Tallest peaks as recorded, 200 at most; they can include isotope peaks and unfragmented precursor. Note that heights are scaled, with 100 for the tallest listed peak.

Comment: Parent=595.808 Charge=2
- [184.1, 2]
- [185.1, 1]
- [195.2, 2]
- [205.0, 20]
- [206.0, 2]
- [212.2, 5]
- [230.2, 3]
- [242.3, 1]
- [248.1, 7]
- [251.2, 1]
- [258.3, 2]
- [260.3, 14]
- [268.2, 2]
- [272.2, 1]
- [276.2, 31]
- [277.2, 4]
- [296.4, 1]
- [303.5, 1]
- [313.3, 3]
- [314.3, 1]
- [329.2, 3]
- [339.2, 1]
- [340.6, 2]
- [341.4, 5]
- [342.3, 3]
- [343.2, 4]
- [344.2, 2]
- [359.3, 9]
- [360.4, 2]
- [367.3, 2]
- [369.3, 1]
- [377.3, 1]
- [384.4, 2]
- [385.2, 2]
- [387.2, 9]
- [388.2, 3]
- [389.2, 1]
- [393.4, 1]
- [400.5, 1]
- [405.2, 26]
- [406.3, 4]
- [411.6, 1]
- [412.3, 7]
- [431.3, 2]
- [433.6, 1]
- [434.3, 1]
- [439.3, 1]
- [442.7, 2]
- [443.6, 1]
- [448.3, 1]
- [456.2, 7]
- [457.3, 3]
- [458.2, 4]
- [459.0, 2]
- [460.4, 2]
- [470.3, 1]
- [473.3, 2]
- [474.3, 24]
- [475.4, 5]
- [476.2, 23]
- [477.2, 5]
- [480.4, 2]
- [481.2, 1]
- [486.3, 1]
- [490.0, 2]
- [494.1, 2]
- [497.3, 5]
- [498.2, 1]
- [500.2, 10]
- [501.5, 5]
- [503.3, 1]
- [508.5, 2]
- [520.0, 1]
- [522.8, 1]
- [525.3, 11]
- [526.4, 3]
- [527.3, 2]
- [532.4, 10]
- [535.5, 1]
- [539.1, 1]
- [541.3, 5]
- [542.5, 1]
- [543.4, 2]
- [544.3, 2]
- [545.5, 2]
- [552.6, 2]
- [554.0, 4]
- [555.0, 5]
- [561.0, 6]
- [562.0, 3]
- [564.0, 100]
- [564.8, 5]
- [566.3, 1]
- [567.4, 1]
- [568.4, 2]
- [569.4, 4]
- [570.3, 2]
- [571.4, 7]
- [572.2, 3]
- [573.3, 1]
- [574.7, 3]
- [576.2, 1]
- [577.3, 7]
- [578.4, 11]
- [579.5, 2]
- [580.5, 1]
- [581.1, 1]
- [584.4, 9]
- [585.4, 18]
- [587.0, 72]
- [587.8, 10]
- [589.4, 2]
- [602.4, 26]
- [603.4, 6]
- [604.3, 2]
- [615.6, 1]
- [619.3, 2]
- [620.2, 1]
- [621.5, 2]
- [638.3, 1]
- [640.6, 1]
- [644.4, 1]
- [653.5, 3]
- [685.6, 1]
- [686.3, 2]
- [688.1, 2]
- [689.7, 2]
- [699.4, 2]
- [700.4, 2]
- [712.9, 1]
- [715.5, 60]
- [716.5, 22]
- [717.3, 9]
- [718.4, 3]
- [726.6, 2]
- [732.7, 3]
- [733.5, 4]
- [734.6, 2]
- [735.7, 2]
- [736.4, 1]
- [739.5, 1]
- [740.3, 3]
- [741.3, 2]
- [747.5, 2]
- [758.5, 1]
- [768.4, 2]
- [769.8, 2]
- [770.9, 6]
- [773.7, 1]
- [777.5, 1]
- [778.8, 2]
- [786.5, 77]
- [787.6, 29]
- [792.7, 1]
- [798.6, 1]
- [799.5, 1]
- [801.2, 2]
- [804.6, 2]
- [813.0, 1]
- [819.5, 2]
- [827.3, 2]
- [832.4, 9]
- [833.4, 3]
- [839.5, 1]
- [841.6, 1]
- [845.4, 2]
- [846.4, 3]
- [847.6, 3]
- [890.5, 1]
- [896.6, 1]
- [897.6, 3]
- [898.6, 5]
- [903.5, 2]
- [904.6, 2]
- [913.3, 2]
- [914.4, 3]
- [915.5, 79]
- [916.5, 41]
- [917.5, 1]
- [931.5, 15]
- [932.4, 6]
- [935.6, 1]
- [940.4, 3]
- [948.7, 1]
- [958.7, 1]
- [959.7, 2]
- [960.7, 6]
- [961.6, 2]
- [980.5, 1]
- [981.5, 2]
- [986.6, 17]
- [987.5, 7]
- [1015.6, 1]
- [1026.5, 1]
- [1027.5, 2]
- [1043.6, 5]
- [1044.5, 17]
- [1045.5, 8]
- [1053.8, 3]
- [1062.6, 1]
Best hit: M(ox)GAEAIQDVLK (0.99)
Theoretical neutral mass: 1189.6013 Da | Intensity explained: 60% | Cleavages seen: 10 of 10 | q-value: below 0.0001 | Observed mass: 1189.601 Da
Matched peaks: y2 (260.3) | y3 (359.3) | y4 (474.3) | y5 (602.4) | y6 (715.5) | y7 (786.5) | y8 (915.5) | y9 (986.6) | y10 (1043.6) | b2 (205.0) | b3 (276.2) | b4 (405.2) | b5 (476.2) | b6 (589.4) | b8 (832.4) | b9 (931.5) | b10 (1044.5) | y5-H2O (584.4) | y5-NH3 (585.4) | y8-H2O (897.6) | y8-NH3 (898.6) | b4-H2O (387.2) | b6-H2O (571.4) | b9-NH3 (914.4) | a3 (248.1) | p-H2O(2+) (587.0) | y3 isotope (360.4) | b4-H2O isotope (388.2) | b4 isotope (406.3) | y4 isotope (475.4) | b5 isotope (477.2) | b6-H2O isotope (572.2) | y5 isotope (603.4) | y6 isotope (716.5) | y7 isotope (787.6) | b8 isotope (833.4) | y8 isotope (916.5) | b9 isotope (932.4) | y9 isotope (987.5) | b10 isotope (1045.5)

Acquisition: The study covers Bathymodiolus thermophilus and Bathymodiolus azoricus. The sample was digested using trypsin. Fragment m/z values are accurate only to about 0.5.